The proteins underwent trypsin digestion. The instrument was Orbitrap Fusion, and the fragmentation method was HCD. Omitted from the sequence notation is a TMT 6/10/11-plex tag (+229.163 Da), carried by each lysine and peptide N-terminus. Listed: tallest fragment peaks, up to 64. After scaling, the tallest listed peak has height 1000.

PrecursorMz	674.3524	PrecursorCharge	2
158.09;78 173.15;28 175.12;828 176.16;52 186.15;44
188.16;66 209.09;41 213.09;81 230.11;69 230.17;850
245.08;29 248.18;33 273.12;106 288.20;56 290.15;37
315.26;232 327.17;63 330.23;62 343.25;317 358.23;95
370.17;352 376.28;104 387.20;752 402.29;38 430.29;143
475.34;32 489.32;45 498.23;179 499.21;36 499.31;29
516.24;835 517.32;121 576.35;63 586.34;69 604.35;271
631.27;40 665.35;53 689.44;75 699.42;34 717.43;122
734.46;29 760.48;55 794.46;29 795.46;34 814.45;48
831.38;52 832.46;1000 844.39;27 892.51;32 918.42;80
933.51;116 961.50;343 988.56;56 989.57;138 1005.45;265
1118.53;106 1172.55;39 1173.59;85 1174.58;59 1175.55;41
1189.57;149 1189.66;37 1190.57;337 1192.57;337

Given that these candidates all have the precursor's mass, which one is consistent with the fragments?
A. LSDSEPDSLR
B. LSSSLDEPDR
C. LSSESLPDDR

B fits best. Matching b and y ions: 7 for A, 16 for B and 9 for C.

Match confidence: very high, 99%
Peaks accounted for: y1 175.12; y2 290.15; y3 387.20; y4 516.24; y5 631.27; y7 831.38; y8 918.42; y9 1005.45; b1 343.25; b2 430.29; b3 517.32; b4 604.35; b5 717.43; b6 832.46; b7 961.50; b9 1173.59; y1-NH3 158.09; y2-NH3 273.12; y3-NH3 370.17; y4-H2O 498.23; y4-NH3 499.21; b3-H2O 499.31; b4-H2O 586.34; b5-H2O 699.42; b6-H2O 814.45; a1 315.26; a2 402.29; a3 489.32; a4 576.35; a5 689.44; a7 933.51; precursor-H2O++ 665.35; PD internal 213.09; DE internal 245.08; cleaved tag 230.17